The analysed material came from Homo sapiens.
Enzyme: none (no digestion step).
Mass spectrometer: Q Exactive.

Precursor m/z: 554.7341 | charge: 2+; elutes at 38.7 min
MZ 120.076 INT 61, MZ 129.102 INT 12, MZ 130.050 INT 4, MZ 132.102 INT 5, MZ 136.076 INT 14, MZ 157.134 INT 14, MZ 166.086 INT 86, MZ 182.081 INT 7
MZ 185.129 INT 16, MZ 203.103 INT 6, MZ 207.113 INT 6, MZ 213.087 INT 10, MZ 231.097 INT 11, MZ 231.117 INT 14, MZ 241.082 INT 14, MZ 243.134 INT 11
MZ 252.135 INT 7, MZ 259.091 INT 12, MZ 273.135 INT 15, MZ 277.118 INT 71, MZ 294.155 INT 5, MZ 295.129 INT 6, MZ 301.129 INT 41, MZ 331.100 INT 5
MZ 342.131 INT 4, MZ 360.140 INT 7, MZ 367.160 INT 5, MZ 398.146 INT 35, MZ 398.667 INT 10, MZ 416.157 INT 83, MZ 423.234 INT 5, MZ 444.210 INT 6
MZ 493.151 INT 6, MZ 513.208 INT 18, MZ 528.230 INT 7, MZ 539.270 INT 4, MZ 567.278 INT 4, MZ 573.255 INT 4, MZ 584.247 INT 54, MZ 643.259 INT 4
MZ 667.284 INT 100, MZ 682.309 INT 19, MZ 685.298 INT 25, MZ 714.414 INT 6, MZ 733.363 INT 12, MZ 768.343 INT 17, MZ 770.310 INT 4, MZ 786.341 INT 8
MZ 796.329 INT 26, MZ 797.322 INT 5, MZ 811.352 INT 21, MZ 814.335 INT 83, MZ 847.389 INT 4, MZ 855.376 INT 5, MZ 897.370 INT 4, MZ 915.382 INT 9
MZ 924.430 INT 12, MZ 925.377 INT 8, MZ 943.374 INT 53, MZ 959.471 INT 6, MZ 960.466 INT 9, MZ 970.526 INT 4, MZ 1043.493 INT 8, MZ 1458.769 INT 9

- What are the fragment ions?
  166.086 = y1 +F; 295.129 = y2 +E; 301.129 = b2 +HY; 416.157 = b3 +D; 513.208 = b4 +P; 584.247 = b5 +A; 685.298 = b6 +T; 814.335 = b7 +E; 943.374 = b8 +E; 277.118 = y2-H2O; 398.146 = b3-H2O; 667.284 = b6-H2O; 796.329 = b7-H2O; 398.667 = b7-H2O(2+); 925.377 = b8-H2O; 273.135 = a2; 786.341 = a7; 915.382 = a8; 203.103 = int TE-CO; 213.087 = int DP; 231.097 = int TE; 241.082 = int EE-H2O; 259.091 = int EE; 342.131 = int TEE-H2O; 360.140 = int TEE; 528.230 = int PATEE; 136.076 = immonium Y

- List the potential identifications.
  HYDPATEEF
Estimated probability: 99%

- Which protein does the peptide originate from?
  Peroxisomal acyl-coenzyme A oxidase 3 (ACOX3, O15254), residues 175 to 183.